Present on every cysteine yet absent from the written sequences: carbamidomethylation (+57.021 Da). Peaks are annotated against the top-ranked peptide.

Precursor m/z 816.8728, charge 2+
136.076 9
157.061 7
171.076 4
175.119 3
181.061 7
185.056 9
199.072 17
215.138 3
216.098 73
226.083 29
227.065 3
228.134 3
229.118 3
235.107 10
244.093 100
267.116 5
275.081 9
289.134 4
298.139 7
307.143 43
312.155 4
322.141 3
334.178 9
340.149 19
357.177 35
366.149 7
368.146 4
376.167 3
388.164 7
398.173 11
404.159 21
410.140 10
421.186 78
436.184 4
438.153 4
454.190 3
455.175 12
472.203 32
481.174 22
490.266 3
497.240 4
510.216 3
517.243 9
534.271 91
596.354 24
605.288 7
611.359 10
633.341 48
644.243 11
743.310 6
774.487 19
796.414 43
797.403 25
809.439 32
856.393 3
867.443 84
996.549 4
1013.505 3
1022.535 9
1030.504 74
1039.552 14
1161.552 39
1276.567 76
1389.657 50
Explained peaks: 307.143 (y2 +CK), 421.186 (y3 +N), 534.271 (y4 +L), 633.341 (y5 +V), 867.443 (y7 +AY), 1030.504 (y8 +Y), 1161.552 (y9 +M), 1276.567 (y10 +D), 1389.657 (y11 +L), 244.093 (b2 +NE), 357.177 (b3 +L), 472.203 (b4 +D), 289.134 (y2-H2O), 404.159 (y3-NH3), 517.243 (y4-NH3), 226.083 (b2-H2O), 227.065 (b2-NH3), 340.149 (b3-NH3), 454.190 (b4-H2O), 455.175 (b4-NH3), 216.098 (a2), 228.134 (LN internal), 229.118 (LD internal), 235.107 (YA internal), 275.081 (NC internal), 334.178 (AYV internal), 366.149 (MYA internal), 388.164 (LNC internal), 398.173 (YAY internal), 410.140 (DMY internal), 481.174 (DMYA internal), 490.266 (YVLN internal), 497.240 (YAYV internal), 136.076 (imm. Y)
Peptide call: NELDMYAYVLNCK (confidence 99%)
PTMs: only the fixed ones | Calculated mass: 1631.7324 Da | Mass error: -0.8 ppm | Share of listed intensity explained: 77% | Taxon: Trichoplusia ni | Precursor neutral mass: 1631.731 Da | Order taken from the database: N1-E2, A7-Y8, C12-K13

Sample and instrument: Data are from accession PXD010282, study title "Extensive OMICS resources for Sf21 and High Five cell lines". The study's record names Spodoptera frugiperda and Trichoplusia ni. Sample conditions: strain: High Five; material: cells; extract: tryptic peptides, high pH reversed-phase prefractionated; method: MaxQuant Andromeda peak list, HCD FTMS. Proteolysis was carried out with trypsin. Multiply charged fragments may be listed at their singly charged m/z, since the data were charge-deconvoluted.